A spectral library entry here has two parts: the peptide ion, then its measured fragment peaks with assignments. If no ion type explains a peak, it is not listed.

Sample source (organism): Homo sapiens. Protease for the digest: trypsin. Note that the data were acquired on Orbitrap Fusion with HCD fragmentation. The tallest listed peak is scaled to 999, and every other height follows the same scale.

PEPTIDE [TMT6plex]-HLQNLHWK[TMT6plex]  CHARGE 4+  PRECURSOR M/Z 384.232
159.091 746 Imm-W
184.117 195 b1^2+
230.170 999 whole tag
242.150 54 internal LQ
243.110 71 internal QN
251.151 46 internal LH
273.167 197 y2-17^2+
296.150 52 internal HW-28
304.689 276 b3^2+
324.144 37 internal HW
350.210 182 y3^2+
353.197 98 b4-17^2+
356.193 37 internal LQN
361.710 338 b4^2+
367.228 825 b1
376.275 868 y1
463.773 38 y5^2+
480.313 231 b2
519.295 119 y6-17^2+
562.354 779 y2
608.374 115 b3
699.409 156 y3
722.409 345 b4
807.499 82 a5
835.499 132 b5
Confidence: 99%